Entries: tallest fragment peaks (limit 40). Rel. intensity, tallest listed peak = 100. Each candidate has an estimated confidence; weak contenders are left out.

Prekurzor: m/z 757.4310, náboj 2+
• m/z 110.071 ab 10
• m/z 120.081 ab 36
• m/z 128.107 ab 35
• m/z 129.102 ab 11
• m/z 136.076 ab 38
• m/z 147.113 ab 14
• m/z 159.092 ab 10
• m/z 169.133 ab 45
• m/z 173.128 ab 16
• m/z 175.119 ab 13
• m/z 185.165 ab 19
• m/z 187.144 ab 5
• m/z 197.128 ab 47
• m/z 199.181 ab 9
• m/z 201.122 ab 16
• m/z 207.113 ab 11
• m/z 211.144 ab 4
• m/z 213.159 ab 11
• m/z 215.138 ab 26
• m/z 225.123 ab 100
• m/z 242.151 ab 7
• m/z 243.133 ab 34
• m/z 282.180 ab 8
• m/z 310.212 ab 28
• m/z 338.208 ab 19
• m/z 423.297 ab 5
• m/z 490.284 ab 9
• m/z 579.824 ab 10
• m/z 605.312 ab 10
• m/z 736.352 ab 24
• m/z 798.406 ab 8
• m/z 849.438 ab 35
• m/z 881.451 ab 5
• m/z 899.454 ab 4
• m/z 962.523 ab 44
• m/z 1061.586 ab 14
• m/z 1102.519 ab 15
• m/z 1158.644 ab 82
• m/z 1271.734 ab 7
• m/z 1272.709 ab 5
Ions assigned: 147.11: y1 +K | 490.28: y4 +ETL | 605.31: y5 +D | 736.35: y6 +M | 849.44: y7 +L | 962.52: y8 +I | 1061.59: y9 +V | 1158.64: y10 +P | 579.82: y10 2+ | 1271.73: y11 +L | 243.13: b2 +[Acetyl]-IS | 129.10: y1-H2O | 225.12: b2-H2O | 338.21: b3-H2O | 128.11: a1 | 215.14: a2 | 169.13: int(PV-CO) | 173.13: int(SL-CO) | 185.17: int(VI-CO) | 197.13: int(PV) | 201.12: int(SL) | 211.14: int(LP) | 213.16: int(VI) | 310.21: int(LPV) | 423.30: int(LPVI)
ID: [Acetyl]-ISLPVILMDETLK - 99%
Molecular formula: C69H120N14O21S
Monoisotopic mass: 1512.8473 Da
Matched intensity: 78%
Cleavages seen: 9 of 12
Source protein: Sarcoplasmic/endoplasmic reticulum calcium ATPase 2 (ATP2A2, P16615)
Organism: Homo sapiens
Residues the ladder does not order: I1-S2, E10-L12

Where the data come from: Material from Homo sapiens was analysed. Conditions of this sample: strain: OVISE; material: cultured cells; genotype: ARID1A mutant with tet-inducible wild-type ARID1A; treatment: doxycycline (ARID1A induction); dose: 1 µg/ml; time: 96 h; medium: RPMI 1640 with 10% fetal calf serum. Digestion was done with trypsin. Fragmentation | HCD.